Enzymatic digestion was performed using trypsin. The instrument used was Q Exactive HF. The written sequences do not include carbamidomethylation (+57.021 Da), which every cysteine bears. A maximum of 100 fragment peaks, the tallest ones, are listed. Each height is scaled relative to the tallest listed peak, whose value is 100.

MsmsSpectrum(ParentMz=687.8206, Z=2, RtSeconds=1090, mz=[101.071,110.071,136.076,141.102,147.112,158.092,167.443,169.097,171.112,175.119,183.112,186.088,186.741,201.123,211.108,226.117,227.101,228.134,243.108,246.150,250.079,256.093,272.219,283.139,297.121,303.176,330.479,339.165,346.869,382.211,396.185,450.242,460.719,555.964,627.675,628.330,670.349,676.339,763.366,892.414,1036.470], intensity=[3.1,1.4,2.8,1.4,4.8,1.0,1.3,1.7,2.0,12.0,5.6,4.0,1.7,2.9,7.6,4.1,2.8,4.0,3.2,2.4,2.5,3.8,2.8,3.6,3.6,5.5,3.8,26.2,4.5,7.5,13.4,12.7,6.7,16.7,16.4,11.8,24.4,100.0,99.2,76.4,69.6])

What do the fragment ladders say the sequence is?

The precursor's neutral mass is 1373.627 Da, given m/z 687.8206 and charge 2+.

From a start of water plus a proton (19.018), the y ions read from the C-terminal end:
y1 175.119: +156.101 = R
y2 303.176: +128.057 = Q
y3 450.242: +147.066 = F
y5 676.339: +226.097 = a mass that would fit E + P
y6 763.366: +87.027 = S
y7 892.414: +129.048 = E
y9 1036.470: +144.056 = a mass that would fit G + S
End of the y ladder to MH+: 338.16 = residues not identified by this step

Here is the b series, read from the N-terminus and starting from a proton (1.007):
b? 211.108: +210.101 = residues not identified by this step
b? 339.165: +128.057 = Q
b? 396.185: +57.020 = G

Given the precursor mass, the b ion at 396.185 and the y ion at 892.414 break bonds that are 87.04 apart: S

Sequence with mass gaps: <gap 210.101>QGSES<gap 226.097>FQR.

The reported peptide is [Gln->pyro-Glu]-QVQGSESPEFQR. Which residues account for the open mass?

210.101 Da is [Gln->pyro-Glu]-QV, whose residues add up to 210.100.
226.097 Da is PE, whose residues add up to 226.095.
Calculated mass 1373.621 Da; observed 1373.627 Da.

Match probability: 99%
Peak identities: imm(Q) at 101.071, y1-NH3 at 158.092, y1 at 175.119, a2 at 183.112, QG internal at 186.088, b2 at 211.108, PE internal at 227.101, VQ internal at 228.134, y2 at 303.176, b3 at 339.165, b4 at 396.185, y3 at 450.242, y5 at 676.339, y6 at 763.366, y7 at 892.414, y9 at 1036.470